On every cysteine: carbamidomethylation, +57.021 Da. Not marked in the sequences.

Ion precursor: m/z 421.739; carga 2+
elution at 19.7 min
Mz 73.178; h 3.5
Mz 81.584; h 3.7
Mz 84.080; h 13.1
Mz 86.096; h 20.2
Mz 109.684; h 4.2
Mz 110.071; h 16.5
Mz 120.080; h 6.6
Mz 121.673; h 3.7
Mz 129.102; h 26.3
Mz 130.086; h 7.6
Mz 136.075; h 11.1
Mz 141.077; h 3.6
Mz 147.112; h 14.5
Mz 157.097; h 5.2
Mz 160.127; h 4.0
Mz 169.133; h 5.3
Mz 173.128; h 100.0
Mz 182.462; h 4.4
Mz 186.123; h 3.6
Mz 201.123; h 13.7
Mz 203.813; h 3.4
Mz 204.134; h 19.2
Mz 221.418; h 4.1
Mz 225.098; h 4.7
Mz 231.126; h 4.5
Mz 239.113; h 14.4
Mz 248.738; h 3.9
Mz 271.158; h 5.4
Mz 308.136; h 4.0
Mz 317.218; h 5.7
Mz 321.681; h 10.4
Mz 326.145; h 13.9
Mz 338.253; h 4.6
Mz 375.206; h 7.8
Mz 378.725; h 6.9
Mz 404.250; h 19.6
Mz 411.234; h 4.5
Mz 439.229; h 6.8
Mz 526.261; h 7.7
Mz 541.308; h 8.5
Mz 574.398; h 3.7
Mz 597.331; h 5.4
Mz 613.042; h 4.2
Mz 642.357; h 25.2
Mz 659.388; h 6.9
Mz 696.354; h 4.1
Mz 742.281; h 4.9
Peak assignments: y1 +K = 147.112, y2 +G = 204.134, y3 +I = 317.218, y4 +S = 404.250, y5 +H = 541.308, y5++ = 271.158, y6 +T = 642.357, y6++ = 321.681, b2 +SI = 201.123, b4 +TH = 439.229, b5 +S = 526.261, y1-H2O = 129.102, y1-NH3 = 130.086, y2-H2O = 186.123, a2 = 173.128, a4 = 411.234, int(HS) = 225.098, int(TH) = 239.113, int(THS-H2O) = 308.136, int(THS) = 326.145, K-NH3 immonium = 84.080, L/I immonium = 86.096, H immonium = 110.071
Best match: SITHSIGK
Est. probability: 99%
Calculated monoisotopic mass: 841.4658 Da | Intensity explained: 75% | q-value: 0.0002 | From protein: Fimbrillin family protein (PIOMA14_I_0379, A0A0S3UHL0) | Residues: 59-66 | Species: Prevotella intermedia | Observed mass: 841.463 Da

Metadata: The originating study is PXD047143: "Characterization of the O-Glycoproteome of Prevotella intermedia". Sample species: Prevotella intermedia ATCC 25611 = DSM 20706. The digest was prepared with trypsin. Instrument for these spectra: Orbitrap Fusion Lumos.